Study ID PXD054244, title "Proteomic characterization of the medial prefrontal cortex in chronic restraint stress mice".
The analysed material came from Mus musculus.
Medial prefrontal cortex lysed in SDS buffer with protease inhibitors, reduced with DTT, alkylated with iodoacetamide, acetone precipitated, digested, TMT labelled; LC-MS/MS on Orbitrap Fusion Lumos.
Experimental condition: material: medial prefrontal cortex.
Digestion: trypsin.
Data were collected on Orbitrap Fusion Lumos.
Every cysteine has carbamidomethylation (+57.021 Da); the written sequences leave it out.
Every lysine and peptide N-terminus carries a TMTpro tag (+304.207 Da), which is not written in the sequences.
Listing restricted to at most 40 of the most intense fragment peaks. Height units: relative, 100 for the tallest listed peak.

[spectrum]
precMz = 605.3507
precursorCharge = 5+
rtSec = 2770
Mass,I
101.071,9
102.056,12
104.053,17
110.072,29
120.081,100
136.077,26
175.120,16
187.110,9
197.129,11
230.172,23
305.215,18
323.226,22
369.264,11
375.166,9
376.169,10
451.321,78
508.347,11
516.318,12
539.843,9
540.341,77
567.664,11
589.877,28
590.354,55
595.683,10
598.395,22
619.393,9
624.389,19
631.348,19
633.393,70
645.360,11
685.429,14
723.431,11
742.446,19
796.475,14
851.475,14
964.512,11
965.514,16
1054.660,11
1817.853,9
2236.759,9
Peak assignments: 451.32 y1; 598.40 y2; 685.43 y3; 742.45 y4; 369.26 b1²⁺; 540.34 b5²⁺; 589.88 b6²⁺; 633.39 b7²⁺; 796.48 b10²⁺; 624.39 b7-H2O²⁺; 723.43 b9-H2O²⁺; 187.11 int. VS; 101.07 Imm-Q; 120.08 Imm-F; 305.22 cleaved tag
Suggested sequence: KLGGDVSPTQIDVSQFGSFK [0.90]
Chemical formula: C118[13C]21H223N27[15N]6O40
Monoisotopic mass: 3021.6957 Da
Share of listed intensity explained: 56%
Cleavages seen: 9 of 19
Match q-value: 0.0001
Organism: Mus musculus